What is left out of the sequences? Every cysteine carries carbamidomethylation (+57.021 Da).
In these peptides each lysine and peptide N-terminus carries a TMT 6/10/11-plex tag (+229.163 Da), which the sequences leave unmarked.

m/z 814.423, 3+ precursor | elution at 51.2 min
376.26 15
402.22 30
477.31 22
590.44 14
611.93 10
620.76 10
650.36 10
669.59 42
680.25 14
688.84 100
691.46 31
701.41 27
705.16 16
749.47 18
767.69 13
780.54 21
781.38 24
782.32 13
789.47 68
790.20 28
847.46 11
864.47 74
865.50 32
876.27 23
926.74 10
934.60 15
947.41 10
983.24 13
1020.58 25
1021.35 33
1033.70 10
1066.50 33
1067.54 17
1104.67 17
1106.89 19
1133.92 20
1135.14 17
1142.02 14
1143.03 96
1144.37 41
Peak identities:
y10²⁺	688.84
b6	864.47
y12²⁺	789.47
b10²⁺	669.59
b8	1066.50
b6 isotope	865.50
y4	691.46
b2	402.22
y16²⁺	1020.58
b14²⁺	876.27
y2	477.31
y12-H2O²⁺	780.54
b5	749.47
b8 isotope	1067.54
y8	1104.67
b11²⁺	705.16
y1	376.26
y6	934.60
y3	590.44
b16²⁺	983.24
y7 or b17²⁺	1033.70
b15²⁺	926.74
b9²⁺	611.93
b4	650.36
y15²⁺	947.41
Peptide call: GDFTVDSDRDAVNETLTK - 99%
Bond coverage: 14 of 17
Measured neutral mass: 2440.247 Da

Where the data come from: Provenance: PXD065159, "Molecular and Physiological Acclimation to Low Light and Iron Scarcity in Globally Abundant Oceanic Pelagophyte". This one is from Pelagomonas calceolata. Experimental condition: strain: CCMP1756; material: cells; medium: Aquil synthetic seawater; mixed conditions: iron replete, deplete and resupply at high and low light, day and night, plus pooled reference; fraction: 3. Enzyme used for proteolysis: trypsin. The fragmentation method was CID, and the measurements were made on LTQ Orbitrap Velos. Fragment m/z values are accurate only to about 0.5.